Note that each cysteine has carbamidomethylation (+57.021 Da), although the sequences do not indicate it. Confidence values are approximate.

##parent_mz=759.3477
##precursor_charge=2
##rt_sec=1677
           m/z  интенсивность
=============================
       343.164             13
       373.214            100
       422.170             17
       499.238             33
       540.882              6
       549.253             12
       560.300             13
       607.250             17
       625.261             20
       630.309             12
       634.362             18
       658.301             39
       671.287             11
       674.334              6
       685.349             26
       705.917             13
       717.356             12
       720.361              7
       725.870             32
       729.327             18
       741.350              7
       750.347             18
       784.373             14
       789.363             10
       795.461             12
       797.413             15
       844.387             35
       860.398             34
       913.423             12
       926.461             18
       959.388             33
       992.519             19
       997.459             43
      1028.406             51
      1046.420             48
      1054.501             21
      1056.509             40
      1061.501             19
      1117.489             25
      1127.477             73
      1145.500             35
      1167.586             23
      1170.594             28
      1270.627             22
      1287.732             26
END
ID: (-17.03)-QYFVHADDSVPEK
Estimated probability: 0.99
PTMs: cyclisation to pyroglutamate on the N-terminus
Elemental formula: C69H96N16O23
Error: -1.7 ppm
Explained intensity: 44%
From protein: ATP-dependent 6-phosphofructokinase 7 (PFK7, Q9C5J7)
Protein's organism: Arabidopsis thaliana
Residues the ladder does not order: Q1-F3, P11-K13
Peak annotations: 1127.477 (b(10)-H2O), 1028.406 (b(9)-H2O), 1046.420 (b(9)), 997.459 (y(9)), 658.301 (b(5)), 1145.500 (b(10)), 860.398 (y(8)), 499.238 (y(9)^2+), 959.388 (b(8)), 1117.489 (a(10)), 750.347 (p-H2O^2+), 729.327 (b(6)), 422.170 (b(3)), 789.363 (y(7)), 674.334 (y(6))

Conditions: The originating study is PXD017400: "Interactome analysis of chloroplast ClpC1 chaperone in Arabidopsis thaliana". Origin (species): Arabidopsis thaliana. Sample conditions: material: rosette leaf, StrepTactin affinity eluate. Cleaved with trypsin. Instrument used: Q Exactive.